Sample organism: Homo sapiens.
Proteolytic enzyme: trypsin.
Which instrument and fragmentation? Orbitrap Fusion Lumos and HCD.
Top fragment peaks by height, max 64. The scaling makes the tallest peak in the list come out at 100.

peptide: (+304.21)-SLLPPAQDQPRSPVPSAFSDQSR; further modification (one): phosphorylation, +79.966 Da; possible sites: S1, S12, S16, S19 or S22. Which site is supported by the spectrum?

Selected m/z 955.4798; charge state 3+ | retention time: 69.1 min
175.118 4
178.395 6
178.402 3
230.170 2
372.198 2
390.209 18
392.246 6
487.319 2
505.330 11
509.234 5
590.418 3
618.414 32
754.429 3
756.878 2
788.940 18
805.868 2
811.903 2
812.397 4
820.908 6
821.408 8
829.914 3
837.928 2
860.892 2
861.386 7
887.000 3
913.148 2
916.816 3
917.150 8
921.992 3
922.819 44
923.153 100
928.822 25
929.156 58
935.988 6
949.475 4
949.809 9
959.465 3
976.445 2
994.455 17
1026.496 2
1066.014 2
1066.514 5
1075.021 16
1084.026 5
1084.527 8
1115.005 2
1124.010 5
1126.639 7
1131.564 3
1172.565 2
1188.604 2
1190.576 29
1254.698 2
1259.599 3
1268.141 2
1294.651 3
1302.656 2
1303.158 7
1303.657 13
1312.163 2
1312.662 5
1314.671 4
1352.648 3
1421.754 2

For b14(2+) at 935.988, y9 at 994.455 and y11 at 1190.576, S12 gives a match and placement on S16 gives none. b14(2+) at 935.988, y9 at 994.455 and y11 at 1190.576 can be explained by S12 but not by S19. It is S12, and not S22, that fits y3 at 390.209, y9 at 994.455 and y11 at 1190.576. The modification is on S12: (+304.21)-SLLPPAQDQPRS(+79.97)PVPSAFSDQSR.

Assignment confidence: 0.99
Fragment assignments: {"parent-H3PO4(3+)+i": 923.153, "parent-H3PO4(3+)": 922.819, "b3": 618.414, "y11": 1190.576, "b12-H3PO4(2+)": 788.940, "y3": 390.209, "y9": 994.455, "y20-H3PO4(2+)": 1075.021, "b2": 505.330, "parent-NH3(3+)": 949.809, "y15-H3PO4(2+)+i": 821.408, "b8": 1126.639, "y15-NH3(2+)": 861.386, "b1": 392.246, "b14(2+)": 935.988, "y15-H3PO4(2+)": 820.908, "y20(2+)": 1124.010, "internal PPAQD": 509.234, "parent-H2O(3+)": 949.475, "y1": 175.118, "a3": 590.418, "y12-H3PO4": 1259.599, "y21-H3PO4(2+)": 1131.564, "b14-H3PO4(2+)": 887.000, "b11(2+)": 754.429, "y14-H3PO4(2+)": 756.878, "b12(2+)": 837.928, "b9": 1254.698, "y19-H3PO4(2+)": 1026.496, "y3-H2O": 372.198, "y14(2+)": 805.868, "y15-H2O(2+)": 860.892, "y11-H2O": 1172.565, "y9-H2O": 976.445, "y20-H2O(2+)": 1115.005, "b2-H2O": 487.319}